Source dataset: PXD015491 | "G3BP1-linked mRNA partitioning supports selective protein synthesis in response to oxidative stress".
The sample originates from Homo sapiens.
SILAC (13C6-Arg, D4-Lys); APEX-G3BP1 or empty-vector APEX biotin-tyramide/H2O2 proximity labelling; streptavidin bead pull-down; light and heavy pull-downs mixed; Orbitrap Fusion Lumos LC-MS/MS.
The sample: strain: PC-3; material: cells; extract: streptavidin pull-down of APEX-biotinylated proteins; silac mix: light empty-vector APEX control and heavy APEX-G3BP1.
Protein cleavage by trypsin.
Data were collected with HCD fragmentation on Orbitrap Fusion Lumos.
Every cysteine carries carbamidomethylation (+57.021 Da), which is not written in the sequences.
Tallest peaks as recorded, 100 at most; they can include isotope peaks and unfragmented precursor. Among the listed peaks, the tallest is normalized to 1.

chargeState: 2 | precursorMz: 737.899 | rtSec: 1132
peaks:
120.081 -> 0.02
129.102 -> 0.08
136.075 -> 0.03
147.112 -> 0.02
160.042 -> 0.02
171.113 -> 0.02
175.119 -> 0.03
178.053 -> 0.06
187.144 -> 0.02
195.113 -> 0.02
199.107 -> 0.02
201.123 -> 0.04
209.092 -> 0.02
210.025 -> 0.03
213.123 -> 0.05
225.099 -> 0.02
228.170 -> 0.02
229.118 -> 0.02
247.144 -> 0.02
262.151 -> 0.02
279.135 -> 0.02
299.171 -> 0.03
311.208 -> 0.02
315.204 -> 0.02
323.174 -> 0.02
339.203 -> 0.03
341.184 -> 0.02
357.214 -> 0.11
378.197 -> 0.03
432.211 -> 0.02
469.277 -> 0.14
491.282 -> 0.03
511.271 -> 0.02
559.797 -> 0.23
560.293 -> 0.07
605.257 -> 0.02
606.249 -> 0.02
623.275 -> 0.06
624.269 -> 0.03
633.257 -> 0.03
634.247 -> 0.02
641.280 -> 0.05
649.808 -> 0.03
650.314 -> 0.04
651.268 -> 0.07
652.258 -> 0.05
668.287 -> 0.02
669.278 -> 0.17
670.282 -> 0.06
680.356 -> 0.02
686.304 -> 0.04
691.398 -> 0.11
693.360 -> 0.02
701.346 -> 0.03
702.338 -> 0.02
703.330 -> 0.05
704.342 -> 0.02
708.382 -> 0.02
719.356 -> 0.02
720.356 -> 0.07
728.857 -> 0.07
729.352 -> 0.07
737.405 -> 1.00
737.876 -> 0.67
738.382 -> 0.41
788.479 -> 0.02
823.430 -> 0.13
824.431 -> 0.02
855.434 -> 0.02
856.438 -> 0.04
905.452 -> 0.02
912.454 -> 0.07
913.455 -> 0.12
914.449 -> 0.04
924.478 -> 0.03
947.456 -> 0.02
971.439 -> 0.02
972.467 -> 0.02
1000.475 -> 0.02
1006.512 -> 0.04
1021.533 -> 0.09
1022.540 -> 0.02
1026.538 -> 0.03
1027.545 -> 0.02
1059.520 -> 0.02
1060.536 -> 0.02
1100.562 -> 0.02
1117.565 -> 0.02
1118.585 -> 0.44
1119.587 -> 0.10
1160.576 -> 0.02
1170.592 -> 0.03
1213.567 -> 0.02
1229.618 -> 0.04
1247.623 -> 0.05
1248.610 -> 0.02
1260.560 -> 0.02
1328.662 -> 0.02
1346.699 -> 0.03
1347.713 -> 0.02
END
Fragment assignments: y1 (147.112), y3 (315.204), y5 (469.277), y8 (823.430), y9 (924.478), y10 (1021.533), y10 2+ (511.271), y11 (1118.585), y11 2+ (559.797), y12 (1247.623), y13 (1346.699), b2 (228.170), b3 (357.214), b9 (1006.512), y1-H2O (129.102), y2-NH3 (201.123), y11-H2O (1100.562), y12-H2O (1229.618), b3-H2O (339.203), int PGPA (323.174), int PPTPQE (650.314), y11 2+ M+1 (560.293), y8 M+1 (824.431), y10 M+1 (1022.540), y11 M+1 (1119.587), y13 M+1 (1347.713)
Peptide candidates:
- KVEPPTPQEPGPAK, probability 0.99
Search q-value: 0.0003; Taxon: Homo sapiens; Stretches of unproven order: P7-E9, P10-G11, P12-A13